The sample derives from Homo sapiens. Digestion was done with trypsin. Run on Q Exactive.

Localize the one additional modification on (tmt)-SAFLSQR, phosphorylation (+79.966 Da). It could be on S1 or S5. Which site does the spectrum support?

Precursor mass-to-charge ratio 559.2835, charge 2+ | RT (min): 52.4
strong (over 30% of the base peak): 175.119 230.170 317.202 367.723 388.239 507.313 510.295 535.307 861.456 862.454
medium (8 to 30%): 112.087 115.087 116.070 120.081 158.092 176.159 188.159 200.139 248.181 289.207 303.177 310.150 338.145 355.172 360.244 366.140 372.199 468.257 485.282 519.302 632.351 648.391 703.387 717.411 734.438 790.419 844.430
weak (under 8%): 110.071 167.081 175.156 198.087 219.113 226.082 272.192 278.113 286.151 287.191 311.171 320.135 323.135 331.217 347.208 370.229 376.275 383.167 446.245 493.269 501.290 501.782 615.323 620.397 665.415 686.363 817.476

The modification is located at S5, i.e. (tmt)-SAFLS(ph)QR. b1 at 317.202, b2 at 388.239 and b3 at 535.307 can be explained by S5 but not by S1.

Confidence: high
Fragment ions:
y1	175.119
y2	303.177
b1	317.202
b2	388.239
b3	535.307
b4	648.391
y1-NH3	158.092
y2-NH3	286.151
y3-H3PO4	372.199
y4-H3PO4	485.282
y5-H3PO4	632.351
y6-H3PO4	703.387
b2-H2O	370.229
b5-H3PO4	717.411
a1	289.207
a2	360.244
a3	507.313
a4	620.397
p-H3PO4++	510.295
int(AF)	219.113
immonium R-NH3	112.087
immonium F	120.081
intact tag	230.170